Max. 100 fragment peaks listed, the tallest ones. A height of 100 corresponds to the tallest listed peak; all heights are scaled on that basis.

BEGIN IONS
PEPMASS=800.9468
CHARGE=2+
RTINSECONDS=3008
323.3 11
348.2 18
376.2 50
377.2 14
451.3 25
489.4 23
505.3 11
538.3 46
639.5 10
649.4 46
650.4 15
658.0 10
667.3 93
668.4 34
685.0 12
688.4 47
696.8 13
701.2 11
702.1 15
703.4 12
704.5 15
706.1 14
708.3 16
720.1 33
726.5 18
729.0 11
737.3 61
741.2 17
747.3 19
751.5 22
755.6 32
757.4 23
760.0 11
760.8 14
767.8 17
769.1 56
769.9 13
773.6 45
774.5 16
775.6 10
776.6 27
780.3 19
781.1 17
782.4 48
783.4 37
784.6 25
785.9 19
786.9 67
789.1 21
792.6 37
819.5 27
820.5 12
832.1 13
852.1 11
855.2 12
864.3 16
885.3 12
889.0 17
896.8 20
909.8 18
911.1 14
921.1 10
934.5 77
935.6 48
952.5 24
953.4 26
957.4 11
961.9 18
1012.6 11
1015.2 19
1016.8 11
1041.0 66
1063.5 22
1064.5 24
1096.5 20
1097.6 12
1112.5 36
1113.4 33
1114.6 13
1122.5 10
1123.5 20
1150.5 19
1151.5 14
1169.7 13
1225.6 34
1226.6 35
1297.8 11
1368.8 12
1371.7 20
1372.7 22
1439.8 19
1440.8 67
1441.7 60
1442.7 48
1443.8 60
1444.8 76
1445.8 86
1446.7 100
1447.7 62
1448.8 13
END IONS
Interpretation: [TMTpro]-ALC[Carbamidomethyl]GLDESK[TMTpro] - 0.99
PTMs: a TMTpro tag on the N-terminus, carbamidomethylation on C3 and a TMTpro tag on K9 | Formula: C56[13C]14H119N13[15N]4O22S | Intensity explained: 29% | Bond coverage: 7 of 8 | Neutral mass: 1599.879 Da | Stretches of unproven order: G4-L5
Marked peaks: 348.2 [a1], 376.2 [b1], 377.2 [b1 13C], 451.3 [y1], 489.4 [b2], 538.3 [y2], 649.4 [b3], 650.4 [b3 13C], 667.3 [y3], 668.4 [y3 13C], 688.4 [b4-H2O], 782.4 [y4], 819.5 [b5], 820.5 [b5 13C], 934.5 [b6], 935.6 [b6 13C], 952.5 [y6], 1063.5 [b7], 1112.5 [y7], 1113.4 [y7 13C], 1150.5 [b8], 1151.5 [b8 13C], 1225.6 [y8]

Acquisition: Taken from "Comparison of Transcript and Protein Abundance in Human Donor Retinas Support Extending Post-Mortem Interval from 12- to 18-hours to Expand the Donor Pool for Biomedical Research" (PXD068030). This one is from Homo sapiens. Conditions of this sample: material: retina (macular punch inferior to fovea); mixed in multiplex: post-mortem interval 12 h and 18 h, 7 donors; fraction: high pH fraction 24% acetonitrile. Digestion was done with trypsin. Fragmentation: CID; instrument: Orbitrap Eclipse. Fragment masses are of low resolution, good to about 0.5 m/z.